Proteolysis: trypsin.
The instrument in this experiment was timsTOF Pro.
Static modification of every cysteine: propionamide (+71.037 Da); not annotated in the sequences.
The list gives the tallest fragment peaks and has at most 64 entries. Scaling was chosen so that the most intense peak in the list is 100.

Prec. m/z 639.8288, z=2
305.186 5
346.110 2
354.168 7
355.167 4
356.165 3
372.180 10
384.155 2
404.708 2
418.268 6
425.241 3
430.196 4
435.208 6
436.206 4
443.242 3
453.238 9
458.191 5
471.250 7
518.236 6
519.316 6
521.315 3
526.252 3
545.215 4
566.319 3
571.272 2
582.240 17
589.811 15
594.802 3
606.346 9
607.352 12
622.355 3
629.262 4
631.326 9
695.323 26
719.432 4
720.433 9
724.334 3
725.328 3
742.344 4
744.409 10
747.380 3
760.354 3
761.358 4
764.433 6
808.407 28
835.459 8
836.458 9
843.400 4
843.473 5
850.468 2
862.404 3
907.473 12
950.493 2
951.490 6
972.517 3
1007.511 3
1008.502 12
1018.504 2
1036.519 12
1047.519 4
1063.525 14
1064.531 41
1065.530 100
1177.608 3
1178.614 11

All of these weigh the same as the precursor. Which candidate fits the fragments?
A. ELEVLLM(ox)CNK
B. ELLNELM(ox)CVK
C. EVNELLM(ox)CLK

ELEVLLM(ox)CNK, candidate A.

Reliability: 99%
Assigned peaks: b3-H2O (354.17) | b3 (372.18) | y6++ (404.71) | y3 (435.21) | b4-H2O (453.24) | b4 (471.25) | b5-H2O (566.32) | y4 (582.24) | y5-CH4SO (631.33) | y5 (695.32) | y6-CH4SO (744.41) | y6 (808.41) | y7 (907.47) | y8-CH4SO (972.52) | b8 (1018.50) | y8 (1036.52)